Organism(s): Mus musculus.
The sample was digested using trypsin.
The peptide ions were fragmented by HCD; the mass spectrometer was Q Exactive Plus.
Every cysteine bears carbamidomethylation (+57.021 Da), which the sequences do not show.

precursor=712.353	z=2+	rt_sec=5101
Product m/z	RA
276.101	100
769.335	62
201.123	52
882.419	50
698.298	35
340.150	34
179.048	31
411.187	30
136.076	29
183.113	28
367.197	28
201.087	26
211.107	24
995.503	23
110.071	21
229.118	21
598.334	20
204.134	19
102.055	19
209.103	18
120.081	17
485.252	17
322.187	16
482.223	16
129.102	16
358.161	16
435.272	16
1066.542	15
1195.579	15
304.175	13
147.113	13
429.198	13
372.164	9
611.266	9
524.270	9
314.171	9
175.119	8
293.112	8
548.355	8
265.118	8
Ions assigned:
- 102.06: a1
- 129.10: y1-H2O
- 136.08: immonium Y
- 147.11: y1
- 201.09: int EA
- 201.12: a2
- 204.13: y2
- 211.11: b2-H2O
- 229.12: b2
- 314.17: int EAL
- 340.15: b3-H2O
- 358.16: b3
- 367.20: y3
- 411.19: b4-H2O
- 429.20: b4
- 482.22: y4
- 524.27: b5-H2O
- 611.27: y5
- 698.30: y6
- 769.34: y7
- 882.42: y8
- 995.50: y9
- 1066.54: y10
- 1195.58: y11
Candidates:
- EVEALLASEDYGK (99%)
Mods: none
Formula: C62H98N14O24
Calculated mass: 1422.6878 Da
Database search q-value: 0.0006
From protein: Spectrin alpha chain, non-erythrocytic 1 (Sptan1, P16546)
Taxon: Mus musculus
Observed mass: 1422.691 Da
Specificity: one end was not made by the enzyme
Order not shown by the fragments: E1-V2